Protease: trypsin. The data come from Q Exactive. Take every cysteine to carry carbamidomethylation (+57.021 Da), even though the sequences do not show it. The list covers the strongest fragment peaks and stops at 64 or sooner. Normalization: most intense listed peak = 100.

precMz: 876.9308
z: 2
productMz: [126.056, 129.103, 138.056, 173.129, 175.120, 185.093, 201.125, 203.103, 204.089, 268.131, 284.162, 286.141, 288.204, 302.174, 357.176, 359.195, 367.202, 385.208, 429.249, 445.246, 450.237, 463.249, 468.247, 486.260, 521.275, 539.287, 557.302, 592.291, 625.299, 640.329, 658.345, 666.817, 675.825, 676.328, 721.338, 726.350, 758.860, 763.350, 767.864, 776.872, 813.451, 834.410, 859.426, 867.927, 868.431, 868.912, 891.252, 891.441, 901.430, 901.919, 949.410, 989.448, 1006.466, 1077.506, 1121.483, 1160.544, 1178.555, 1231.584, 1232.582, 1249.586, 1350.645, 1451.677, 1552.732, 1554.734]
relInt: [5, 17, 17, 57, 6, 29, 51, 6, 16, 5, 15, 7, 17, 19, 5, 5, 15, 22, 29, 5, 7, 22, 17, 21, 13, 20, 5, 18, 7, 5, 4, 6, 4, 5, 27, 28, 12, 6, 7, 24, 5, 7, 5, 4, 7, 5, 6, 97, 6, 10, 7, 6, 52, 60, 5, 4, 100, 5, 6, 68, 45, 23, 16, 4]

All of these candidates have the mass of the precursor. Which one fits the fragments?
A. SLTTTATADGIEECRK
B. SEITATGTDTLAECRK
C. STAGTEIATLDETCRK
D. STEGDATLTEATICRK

Answer A: SLTTTATADGIEECRK.

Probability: 0.99
Ions assigned: 129.103 [y1-H2O]; 173.129 [a2]; 185.093 [internal TT-H2O]; 201.125 [b2]; 203.103 [internal TT]; 284.162 [b3-H2O]; 286.141 [internal DGI]; 302.174 [b3]; 385.208 [b4-H2O]; 463.249 [y3]; 486.260 [b5-H2O]; 557.302 [b6-H2O]; 592.291 [y4]; 625.299 [y11++]; 658.345 [b7-H2O]; 666.817 [y12-H2O++]; 675.825 [y12++]; 676.328 [y12++ 13C]; 721.338 [y5]; 726.350 [y13++]; 767.864 [y14-H2O++]; 776.872 [y14++]; 834.410 [y6]; 867.927 [prec-H2O++]; 868.431 [prec-NH3++]; 891.441 [y7]; 901.430 [b10-H2O]; 989.448 [y8-NH3]; 1006.466 [y8]; 1077.506 [y9]; 1160.544 [y10-H2O]; 1178.555 [y10]; 1231.584 [y11-H2O]; 1232.582 [y11-NH3]; 1249.586 [y11]; 1350.645 [y12]; 1451.677 [y13]; 1552.732 [y14]